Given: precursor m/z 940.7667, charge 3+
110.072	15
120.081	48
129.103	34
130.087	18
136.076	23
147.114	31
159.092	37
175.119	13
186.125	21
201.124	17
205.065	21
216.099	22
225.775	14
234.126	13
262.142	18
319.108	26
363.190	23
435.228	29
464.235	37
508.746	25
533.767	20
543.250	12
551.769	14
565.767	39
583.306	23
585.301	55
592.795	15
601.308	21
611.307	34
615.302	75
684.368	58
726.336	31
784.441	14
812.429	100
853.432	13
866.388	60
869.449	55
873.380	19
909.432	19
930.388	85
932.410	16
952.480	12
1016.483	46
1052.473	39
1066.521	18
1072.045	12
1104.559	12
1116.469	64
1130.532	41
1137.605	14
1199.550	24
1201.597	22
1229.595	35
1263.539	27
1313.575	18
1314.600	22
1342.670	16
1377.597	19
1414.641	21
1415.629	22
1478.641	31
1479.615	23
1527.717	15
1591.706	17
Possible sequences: {"LRAEDVQGM(ox)NVLTNFWGM(ox)DFTTDK": "99%"}
PTMs: oxidation on M9 and oxidation on M18
Molecular formula: C122H186N32O41S2
Calculated mass: 2819.2895 Da
Precursor error: -4.0 ppm
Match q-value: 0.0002
Neutral mass: 2819.278 Da
Fragment matches:
110.072	15 "n/a"
120.081	48 "imm F"
129.103	34 "y1-H2O"
130.087	18 "y1-NH3"
136.076	23 "n/a"
147.114	31 "y1"
159.092	37 "imm W"
175.119	13 "n/a"
186.125	21 "n/a"
201.124	17 "n/a"
205.065	21 "internal-GM(ox)"
216.099	22 "internal-TN"
225.775	14 "n/a"
234.126	13 "n/a"
262.142	18 "y2"
319.108	26 "internal-GM(ox)N"
363.190	23 "y3"
435.228	29 "b8^2+"
464.235	37 "y4"
508.746	25 "b9^2+"
533.767	20 "n/a"
543.250	12 "n/a"
551.769	14 "n/a"
565.767	39 "b10^2+"
583.306	23 "n/a"
585.301	55 "b5"
592.795	15 "n/a"
601.308	21 "n/a"
611.307	34 "y5"
615.302	75 "b11^2+"
684.368	58 "b6"
726.336	31 "y6"
784.441	14 "n/a"
812.429	100 "b7"
853.432	13 "n/a"
866.388	60 "y8-CH4SO"
869.449	55 "b8"
873.380	19 "y7"
909.432	19 "n/a"
930.388	85 "y8"
932.410	16 "n/a"
952.480	12 "n/a"
1016.483	46 "b9"
1052.473	39 "y9-CH4SO"
1066.521	18 "n/a"
1072.045	12 "n/a"
1104.559	12 "n/a"
1116.469	64 "y9"
1130.532	41 "b10"
1137.605	14 "n/a"
1199.550	24 "n/a"
1201.597	22 "a11"
1229.595	35 "b11"
1263.539	27 "y10"
1313.575	18 "y11-CH4SO"
1314.600	22 "n/a"
1342.670	16 "b12"
1377.597	19 "y11"
1414.641	21 "n/a"
1415.629	22 "n/a"
1478.641	31 "y12"
1479.615	23 "n/a"
1527.717	15 "y13-CH4SO"
1591.706	17 "y13"

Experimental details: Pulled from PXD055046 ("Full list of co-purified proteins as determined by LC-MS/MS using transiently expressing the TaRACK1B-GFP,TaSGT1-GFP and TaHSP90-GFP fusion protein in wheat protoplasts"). Derived from Triticum aestivum. GFP-tagged wheat proteins TaRACK1B, TaSGT1 and TaHSP90 were transiently expressed in wheat protoplasts and immunoprecipitated to identify their co-purifying interacting proteins by LC-MS/MS. Each run holds the pull-down of one bait protein. Recorded for this sample: material: protoplasts; genotype: transient expression of TaSGT1-GFP; treatment: bait TaSGT1-GFP; time: 16 h after transfection; extract: immunoprecipitation eluate. enzyme=trypsin. Fragment ions were generated by HCD.